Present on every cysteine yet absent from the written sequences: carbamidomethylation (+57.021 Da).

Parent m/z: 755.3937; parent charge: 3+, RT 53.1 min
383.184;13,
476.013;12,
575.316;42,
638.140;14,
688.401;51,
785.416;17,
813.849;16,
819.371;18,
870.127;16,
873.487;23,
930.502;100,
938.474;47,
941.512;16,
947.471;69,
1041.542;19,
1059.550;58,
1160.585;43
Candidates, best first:
* LIGSPPGYVGYTEGGQLTEAVR (confidence 90%)
Theoretical neutral mass: 2263.1485 Da | Precursor error: +4.8 ppm | Cleavages seen: 9 of 21 | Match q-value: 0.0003 | Stretches of unproven order: L1-S4, P5-Y8, V9-G10, G15-Q16, T18-R22
Labelled peaks: 930.502 -> y9, 947.471 -> y18 2+, 1059.550 -> y10, 688.401 -> y6, 938.474 -> y18-H2O 2+, 1160.585 -> y11, 575.316 -> y5, 873.487 -> y8, 1041.542 -> y10-H2O, 785.416 -> b8, 941.512 -> b10

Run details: The analysed material came from Arabidopsis thaliana. Sample conditions: material: rosette leaf, StrepTactin affinity eluate. The peptides result from digestion with trypsin. Run on Q Exactive.